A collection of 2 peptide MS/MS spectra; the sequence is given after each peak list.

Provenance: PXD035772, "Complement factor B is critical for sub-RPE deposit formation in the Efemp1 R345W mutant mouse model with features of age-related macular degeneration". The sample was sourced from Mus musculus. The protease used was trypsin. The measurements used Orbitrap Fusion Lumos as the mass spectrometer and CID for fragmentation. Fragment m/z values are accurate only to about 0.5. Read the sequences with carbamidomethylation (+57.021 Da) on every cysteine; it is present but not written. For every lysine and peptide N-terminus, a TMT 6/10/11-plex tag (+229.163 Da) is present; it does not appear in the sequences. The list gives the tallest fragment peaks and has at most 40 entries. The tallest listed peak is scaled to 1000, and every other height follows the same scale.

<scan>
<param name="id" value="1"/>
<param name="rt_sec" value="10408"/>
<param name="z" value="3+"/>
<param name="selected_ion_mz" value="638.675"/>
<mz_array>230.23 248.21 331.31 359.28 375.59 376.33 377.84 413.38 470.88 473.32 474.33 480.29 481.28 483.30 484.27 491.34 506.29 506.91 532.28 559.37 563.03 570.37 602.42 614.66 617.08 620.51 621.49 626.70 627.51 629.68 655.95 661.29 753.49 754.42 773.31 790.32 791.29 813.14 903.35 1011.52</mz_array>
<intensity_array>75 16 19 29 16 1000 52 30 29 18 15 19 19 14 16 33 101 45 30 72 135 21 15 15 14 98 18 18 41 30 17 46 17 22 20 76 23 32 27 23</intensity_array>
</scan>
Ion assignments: y4+ (532.28); y5+ +E (661.29); y6+ +E (790.32); y7+ +I (903.35); b3+ +QVI (570.37); b5+ +AL (754.42); b7++ +AD (470.88); b8+ +A (1011.52); b8++ (506.29); b9++ +I (563.03); b10++ +E (627.51); b13++ +ENQ (813.14); y6-NH3+ (773.31); y6+ iso1 (791.29)
Putative peptide: QVIALADAIEENQDR
Match probability: 0.90
Not ruled out: n/a
Formula: C78[13C]4H137N22[15N]O29 | Bonds covered: 8 of 14 | Protein: Protein PTHB1 (Bbs9, Q811G0) | Taxon: Mus musculus | Neutral mass: 1913.003 Da

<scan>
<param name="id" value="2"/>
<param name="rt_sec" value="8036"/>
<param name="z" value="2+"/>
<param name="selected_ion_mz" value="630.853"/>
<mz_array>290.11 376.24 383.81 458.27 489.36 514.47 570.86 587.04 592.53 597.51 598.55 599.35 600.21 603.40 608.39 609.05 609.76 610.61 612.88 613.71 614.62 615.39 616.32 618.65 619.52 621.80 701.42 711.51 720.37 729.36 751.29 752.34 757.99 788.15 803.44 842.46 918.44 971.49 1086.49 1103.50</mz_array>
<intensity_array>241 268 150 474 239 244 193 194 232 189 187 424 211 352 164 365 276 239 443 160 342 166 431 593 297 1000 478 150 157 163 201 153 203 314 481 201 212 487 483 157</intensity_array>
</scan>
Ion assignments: y2+ +DR (290.11); y7+ (803.44); y8+ +D (918.44); b2+ +LD (458.27); b4+ +AS (616.32); b5+ +I (729.36); b6+ +L (842.46); b7+ +E (971.49); b8+ +D (1086.49); parent-H2O++ (621.80)
Putative peptide: LDASILEDR
Match probability: 0.95
Not ruled out: n/a
Formula: C51[13C]4H94N13[15N]O19 | Bonds covered: 7 of 8 | Protein: Zinc finger protein ubi-d4 (Dpf2, Q61103) | Taxon: Mus musculus | Neutral mass: 1259.691 Da